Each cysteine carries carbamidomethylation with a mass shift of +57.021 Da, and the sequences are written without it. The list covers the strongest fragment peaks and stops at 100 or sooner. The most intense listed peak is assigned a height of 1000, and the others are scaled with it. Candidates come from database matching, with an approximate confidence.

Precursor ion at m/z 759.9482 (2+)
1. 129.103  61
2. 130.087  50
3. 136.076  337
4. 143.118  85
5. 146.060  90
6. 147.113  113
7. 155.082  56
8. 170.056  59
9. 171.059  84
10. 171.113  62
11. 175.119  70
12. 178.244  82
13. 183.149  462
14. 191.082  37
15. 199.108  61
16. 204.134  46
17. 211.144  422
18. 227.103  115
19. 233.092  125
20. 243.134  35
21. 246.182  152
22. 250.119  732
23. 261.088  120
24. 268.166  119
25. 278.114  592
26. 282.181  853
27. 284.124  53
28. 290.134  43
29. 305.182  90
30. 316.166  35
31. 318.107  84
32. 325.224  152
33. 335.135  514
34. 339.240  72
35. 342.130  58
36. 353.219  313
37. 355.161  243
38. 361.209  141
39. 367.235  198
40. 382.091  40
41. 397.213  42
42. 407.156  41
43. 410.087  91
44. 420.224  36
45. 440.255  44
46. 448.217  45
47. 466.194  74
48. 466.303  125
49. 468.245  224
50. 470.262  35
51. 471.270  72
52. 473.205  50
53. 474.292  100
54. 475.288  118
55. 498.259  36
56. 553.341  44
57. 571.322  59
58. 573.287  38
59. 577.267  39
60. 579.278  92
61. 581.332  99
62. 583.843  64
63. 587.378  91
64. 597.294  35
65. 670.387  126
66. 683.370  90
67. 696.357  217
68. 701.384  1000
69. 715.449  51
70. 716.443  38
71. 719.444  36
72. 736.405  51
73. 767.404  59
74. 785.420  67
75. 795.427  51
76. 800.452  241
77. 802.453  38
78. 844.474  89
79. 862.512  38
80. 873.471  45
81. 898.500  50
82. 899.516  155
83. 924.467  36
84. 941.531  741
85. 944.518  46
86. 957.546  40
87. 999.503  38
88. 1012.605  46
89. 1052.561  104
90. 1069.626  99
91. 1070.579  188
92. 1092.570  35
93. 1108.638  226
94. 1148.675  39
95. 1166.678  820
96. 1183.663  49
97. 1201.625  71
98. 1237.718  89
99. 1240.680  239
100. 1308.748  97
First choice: PLAAPGLVVPEGLTGK (confidence 99%)
Modified residues: none
Elemental formula: C70H119N17O20
Calculated mass: 1517.8817 Da
Precursor error: +0.1 ppm
Explained intensity: 42%
Bonds covered: 12 of 15
Fragment annotation: 129.103 y1-H2O | 130.087 y1-NH3 | 147.113 y1 | 183.149 a2 | 204.134 y2 | 211.144 b2 | 268.166 PGL internal | 282.181 b3 | 284.124 PEG internal | 305.182 y3 | 325.224 a4 | 353.219 b4 | 367.235 PGLV internal | 466.303 PGLVV internal | 475.288 y5 | 498.259 PEGLT internal | 583.843 y12^2+ | 683.370 y7-H2O | 701.384 y7 | 719.444 b8 | 800.452 y8 | 899.516 y9 | 1012.605 y10 | 1069.626 y11 | 1148.675 y12-H2O | 1166.678 y12 | 1237.718 y13 | 1308.748 y14

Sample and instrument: In terms of species, the sample is from Moorella thermoacetica ATCC 39073. For digestion, trypsin was used. Which instrument and fragmentation? Orbitrap Fusion Lumos and HCD.